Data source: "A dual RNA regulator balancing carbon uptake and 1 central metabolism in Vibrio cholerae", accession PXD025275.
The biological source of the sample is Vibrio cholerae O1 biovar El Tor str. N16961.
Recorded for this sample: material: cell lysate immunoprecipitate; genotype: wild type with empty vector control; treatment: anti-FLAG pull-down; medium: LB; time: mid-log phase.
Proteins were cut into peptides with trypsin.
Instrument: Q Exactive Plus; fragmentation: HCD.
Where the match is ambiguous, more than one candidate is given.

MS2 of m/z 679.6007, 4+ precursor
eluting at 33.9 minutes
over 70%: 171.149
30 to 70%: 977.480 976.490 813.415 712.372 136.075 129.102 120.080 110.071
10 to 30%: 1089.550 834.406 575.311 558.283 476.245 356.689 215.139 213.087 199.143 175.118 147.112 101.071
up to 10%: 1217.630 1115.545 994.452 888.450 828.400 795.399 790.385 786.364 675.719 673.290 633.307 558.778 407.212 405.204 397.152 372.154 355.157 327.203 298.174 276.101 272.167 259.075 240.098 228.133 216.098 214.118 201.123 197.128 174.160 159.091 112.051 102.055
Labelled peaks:
175.118 y1
405.204 y3
476.245 y4
575.311 y5
712.372 y6
356.689 y6^2
813.415 y7
407.212 y7^2
976.490 y8
1089.550 y9
1217.630 y10
199.143 b2
327.203 b3
558.283 y5-NH3
795.399 y7-H2O
171.149 a2
201.123 int. LS
228.133 int. VQ
276.101 int. QM[Oxidation]
101.071 imm. Q
102.055 imm. E
110.071 imm. H
136.075 imm. Y
Candidate peptides: {"VVQM[Oxidation]LLGHSDLSTTQIYTHVATER": 0.90}
Modifications: oxidation on M4 | Calculated monoisotopic mass: 2714.3698 Da | Matched intensity: 63% | Bond coverage: 11 of 23 | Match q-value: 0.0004 | Protein's organism: Vibrio cholerae | Order taken from the database: M4-T14, T22-E23